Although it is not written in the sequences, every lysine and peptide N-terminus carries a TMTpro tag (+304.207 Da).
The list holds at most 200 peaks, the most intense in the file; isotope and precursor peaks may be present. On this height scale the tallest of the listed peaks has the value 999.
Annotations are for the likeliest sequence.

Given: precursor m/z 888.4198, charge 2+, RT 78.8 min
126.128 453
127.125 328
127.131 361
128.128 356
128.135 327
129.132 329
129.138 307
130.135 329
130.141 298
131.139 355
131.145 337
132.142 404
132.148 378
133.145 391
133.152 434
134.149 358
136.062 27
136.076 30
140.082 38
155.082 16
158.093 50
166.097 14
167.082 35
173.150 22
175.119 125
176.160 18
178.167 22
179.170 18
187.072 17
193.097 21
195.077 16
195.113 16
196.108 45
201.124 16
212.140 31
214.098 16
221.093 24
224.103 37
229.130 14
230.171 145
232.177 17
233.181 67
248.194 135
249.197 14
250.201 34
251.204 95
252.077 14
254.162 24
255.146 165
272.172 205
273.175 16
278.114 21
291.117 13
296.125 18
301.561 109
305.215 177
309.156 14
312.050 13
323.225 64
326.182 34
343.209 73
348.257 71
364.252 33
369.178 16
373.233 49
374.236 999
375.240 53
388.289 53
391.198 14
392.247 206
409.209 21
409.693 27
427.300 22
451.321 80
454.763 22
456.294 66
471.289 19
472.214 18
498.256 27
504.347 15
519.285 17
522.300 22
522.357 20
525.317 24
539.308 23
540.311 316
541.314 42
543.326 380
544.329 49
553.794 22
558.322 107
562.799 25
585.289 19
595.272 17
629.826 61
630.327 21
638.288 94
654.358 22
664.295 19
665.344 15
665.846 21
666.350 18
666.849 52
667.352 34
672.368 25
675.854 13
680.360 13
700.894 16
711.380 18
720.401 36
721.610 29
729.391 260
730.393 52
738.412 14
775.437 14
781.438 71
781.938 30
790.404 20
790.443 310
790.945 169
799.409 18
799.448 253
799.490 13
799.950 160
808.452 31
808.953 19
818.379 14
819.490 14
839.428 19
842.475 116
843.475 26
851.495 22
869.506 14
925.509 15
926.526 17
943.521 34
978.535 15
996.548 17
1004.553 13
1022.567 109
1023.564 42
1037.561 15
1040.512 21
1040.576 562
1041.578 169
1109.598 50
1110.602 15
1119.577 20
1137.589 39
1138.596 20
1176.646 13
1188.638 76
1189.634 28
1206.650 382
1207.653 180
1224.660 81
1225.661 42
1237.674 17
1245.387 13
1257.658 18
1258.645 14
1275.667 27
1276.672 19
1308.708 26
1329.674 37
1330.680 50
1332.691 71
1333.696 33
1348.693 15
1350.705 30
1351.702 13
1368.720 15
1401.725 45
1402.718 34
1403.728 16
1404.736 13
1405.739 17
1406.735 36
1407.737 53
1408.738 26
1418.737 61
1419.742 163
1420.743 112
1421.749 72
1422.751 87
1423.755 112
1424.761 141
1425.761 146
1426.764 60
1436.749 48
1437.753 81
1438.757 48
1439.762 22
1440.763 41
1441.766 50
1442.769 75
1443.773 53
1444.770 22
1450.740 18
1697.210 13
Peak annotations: 175.119 y1 | 272.172 y2 | 343.209 y3 | 456.294 y4 | 543.326 y5 | 672.368 y6 | 729.391 y7 | 842.475 y8 | 943.521 y9 | 1040.576 y10 | 472.214 b1 | 158.093 y1-17 | 254.162 y2-18 | 255.146 y2-17 | 326.182 y3-17 | 525.317 y5-18 | 654.358 y6-18 | 711.380 y7-18 | 925.509 y9-18 | 1022.567 y10-18 | 1109.598 y11-98 | 1206.650 y12-98 | 471.289 b2-98 | 638.288 b3-98 | 839.428 p-98^2+ | 498.256 internal-PTLGE | 585.289 internal-PTLGES | 305.215 tag ion | 126.128 reporter ion | 127.125 reporter ion | 127.131 reporter ion | 128.128 reporter ion | 128.135 reporter ion | 129.132 reporter ion | 129.138 reporter ion | 130.135 reporter ion | 130.141 reporter ion | 131.139 reporter ion | 131.145 reporter ion | 132.142 reporter ion | 132.148 reporter ion | 133.145 reporter ion | 133.152 reporter ion | 134.149 reporter ion | 273.175 y2 isotope | 544.329 y5 isotope | 730.393 y7 isotope | 843.475 y8 isotope | 1023.564 y10-18 isotope | 1041.578 y10 isotope | 1110.602 y11-98 isotope | 1207.653 y12-98 isotope
Match: S(ph)PS(ph)PTLGESLAPR
Assignment confidence: almost certain, 99%
Modifications: phosphorylation on S1 and phosphorylation on S3; Molecular formula: C64[13C]7H121N17[15N]2O29P2; Precursor error: +1.2 ppm; Bonds covered: 11 of 12; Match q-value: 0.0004; Source protein: Pleckstrin homology-like domain family B member 1 (Phldb1, Q6PDH0); Residues whose order the peaks leave open: P2-S3

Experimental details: Taxon: Mus musculus. The sample: material: brain. Cleaved with trypsin. Precursors were fragmented using HCD; instrument: Q Exactive HF.